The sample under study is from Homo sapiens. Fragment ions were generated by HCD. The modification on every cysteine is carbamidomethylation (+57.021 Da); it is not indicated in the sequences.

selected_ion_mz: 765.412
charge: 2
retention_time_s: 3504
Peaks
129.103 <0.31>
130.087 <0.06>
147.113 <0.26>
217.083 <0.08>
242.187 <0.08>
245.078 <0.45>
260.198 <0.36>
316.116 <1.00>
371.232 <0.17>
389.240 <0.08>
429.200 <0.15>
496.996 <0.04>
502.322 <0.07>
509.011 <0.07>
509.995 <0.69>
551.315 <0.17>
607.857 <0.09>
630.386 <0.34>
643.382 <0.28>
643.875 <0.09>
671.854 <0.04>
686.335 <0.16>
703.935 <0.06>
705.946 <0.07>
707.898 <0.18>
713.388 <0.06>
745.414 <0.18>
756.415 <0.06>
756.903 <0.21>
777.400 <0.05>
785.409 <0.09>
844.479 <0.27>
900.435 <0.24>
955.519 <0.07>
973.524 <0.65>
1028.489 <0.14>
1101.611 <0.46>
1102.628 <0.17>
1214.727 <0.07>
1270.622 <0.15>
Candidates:
1. DEALKEVDQIELK (0.99)
Molecular formula: C66H112N16O25
Calculated mass: 1528.7985 Da
Measured neutral mass: 1528.809 Da
Peaks accounted for:
y1-H2O: 129.103
y1-NH3: 130.087
y1: 147.113
a2: 217.083
y2-H2O: 242.187
b2: 245.078
y2: 260.198
b3: 316.116
y3-H2O: 371.232
y3: 389.240
b4: 429.200
y4: 502.322
y9^2: 551.315
y10^2: 607.857
y5: 630.386
y11^2: 643.382
b6: 686.335
y12^2: 707.898
y6: 745.414
precursor-H2O^2: 756.415
precursor-NH3^2: 756.903
b7: 785.409
y7: 844.479
b8: 900.435
y8-H2O: 955.519
y8: 973.524
b9: 1028.489
y9: 1101.611
b11: 1270.622